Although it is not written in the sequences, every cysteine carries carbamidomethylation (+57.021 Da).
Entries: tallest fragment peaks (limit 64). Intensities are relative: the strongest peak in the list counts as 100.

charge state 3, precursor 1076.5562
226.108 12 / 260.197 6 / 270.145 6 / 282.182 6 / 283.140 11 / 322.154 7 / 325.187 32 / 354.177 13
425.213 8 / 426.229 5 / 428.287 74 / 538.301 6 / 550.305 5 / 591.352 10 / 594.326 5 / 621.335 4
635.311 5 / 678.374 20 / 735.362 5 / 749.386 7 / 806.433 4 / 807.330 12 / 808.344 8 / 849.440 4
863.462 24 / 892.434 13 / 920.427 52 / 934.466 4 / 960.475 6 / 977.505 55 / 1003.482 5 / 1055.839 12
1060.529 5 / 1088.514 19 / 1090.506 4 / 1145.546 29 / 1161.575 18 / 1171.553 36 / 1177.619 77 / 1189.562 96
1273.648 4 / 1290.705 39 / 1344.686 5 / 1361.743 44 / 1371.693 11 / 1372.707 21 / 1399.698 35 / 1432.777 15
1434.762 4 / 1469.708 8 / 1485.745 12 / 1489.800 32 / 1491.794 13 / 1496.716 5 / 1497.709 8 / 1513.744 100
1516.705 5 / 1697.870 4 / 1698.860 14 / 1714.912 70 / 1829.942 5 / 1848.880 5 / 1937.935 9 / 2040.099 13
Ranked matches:
- WYADRDLPATPINPQGAALTVNGQSYPAIK (firm, 99%)
Formula: C146H223N39O44; Theoretical neutral mass: 3226.6411 Da; Matched intensity: 79%; Backbone bonds with an ion: 16 of 29; From protein: CoA-binding domain-containing protein (SMACR_04741, A0A8S9A8U0); Position in protein: 90-119; Protein's organism: Sordaria macrospora; Order taken from the database: W1-L7, P8-A9, P11-I12, P14-Q15, T20-V21, Q24-S25, P27-A28, I29-K30
Assignments:
226.108 12 <unknown> / 260.197 6 <y2> / 270.145 6 <PAT internal> / 282.182 6 <LPA internal> / 283.140 11 <PQG internal> / 322.154 7 <a2> / 325.187 32 <PIN internal> / 354.177 13 <PQGA internal>
425.213 8 <PQGAA internal> / 426.229 5 <unknown> / 428.287 74 <y4> / 538.301 6 <PQGAAL internal> / 550.305 5 <unknown> / 591.352 10 <y5> / 594.326 5 <PATPIN internal> / 621.335 4 <unknown>
635.311 5 <unknown> / 678.374 20 <unknown> / 735.362 5 <unknown> / 749.386 7 <unknown> / 806.433 4 <y7> / 807.330 12 <unknown> / 808.344 8 <unknown> / 849.440 4 <y17-NH3^2>
863.462 24 <y8> / 892.434 13 <a7> / 920.427 52 <b7> / 934.466 4 <unknown> / 960.475 6 <y9-NH3> / 977.505 55 <y9> / 1003.482 5 <unknown> / 1055.839 12 <unknown>
1060.529 5 <unknown> / 1088.514 19 <b9> / 1090.506 4 <unknown> / 1145.546 29 <unknown> / 1161.575 18 <a10> / 1171.553 36 <b10-H2O> / 1177.619 77 <y11> / 1189.562 96 <b10>
1273.648 4 <unknown> / 1290.705 39 <y12> / 1344.686 5 <unknown> / 1361.743 44 <y13> / 1371.693 11 <unknown> / 1372.707 21 <unknown> / 1399.698 35 <b12> / 1432.777 15 <y14>
1434.762 4 <unknown> / 1469.708 8 <unknown> / 1485.745 12 <a13> / 1489.800 32 <y15> / 1491.794 13 <unknown> / 1496.716 5 <b13-NH3> / 1497.709 8 <b13-NH3 M+1> / 1513.744 100 <b13>
1516.705 5 <unknown> / 1697.870 4 <y17-NH3> / 1698.860 14 <unknown> / 1714.912 70 <y17> / 1829.942 5 <unknown> / 1848.880 5 <unknown> / 1937.935 9 <b18> / 2040.099 13 <unknown>

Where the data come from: Sampled organism(s): Sordaria macrospora. Recorded for this sample: strain: R19027 (wild type); genotype: wild type; genome: PRJNA391581; material: mycelium; time: 7 days; medium: BMM liquid medium; method: trypsin digestion, pH 8. The protein sample was treated with trypsin for digestion.